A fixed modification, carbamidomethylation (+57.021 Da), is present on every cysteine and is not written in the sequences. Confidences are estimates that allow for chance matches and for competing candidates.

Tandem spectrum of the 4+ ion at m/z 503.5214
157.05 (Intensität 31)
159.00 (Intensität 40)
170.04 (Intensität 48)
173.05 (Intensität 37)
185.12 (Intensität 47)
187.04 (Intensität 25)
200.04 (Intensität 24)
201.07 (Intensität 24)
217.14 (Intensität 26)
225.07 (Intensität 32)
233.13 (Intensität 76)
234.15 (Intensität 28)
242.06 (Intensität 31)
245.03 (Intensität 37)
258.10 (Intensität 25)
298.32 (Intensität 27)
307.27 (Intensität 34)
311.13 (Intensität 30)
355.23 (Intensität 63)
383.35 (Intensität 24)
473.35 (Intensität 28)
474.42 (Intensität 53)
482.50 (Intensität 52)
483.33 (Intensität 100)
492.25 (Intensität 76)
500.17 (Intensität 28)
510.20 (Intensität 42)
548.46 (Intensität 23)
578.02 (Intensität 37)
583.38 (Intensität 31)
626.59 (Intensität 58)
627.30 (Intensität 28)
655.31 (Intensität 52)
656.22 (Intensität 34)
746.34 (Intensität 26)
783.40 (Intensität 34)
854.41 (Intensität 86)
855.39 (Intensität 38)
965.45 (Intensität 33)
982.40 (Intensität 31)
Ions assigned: no ion series assigned
Candidate: no confident match
Precursor neutral mass: 2010.056 Da

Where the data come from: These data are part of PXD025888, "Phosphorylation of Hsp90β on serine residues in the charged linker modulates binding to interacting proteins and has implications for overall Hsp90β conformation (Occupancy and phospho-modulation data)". The sample derives from Homo sapiens. Acquired on Orbitrap Fusion. Fragment tolerance: 0.5 m/z.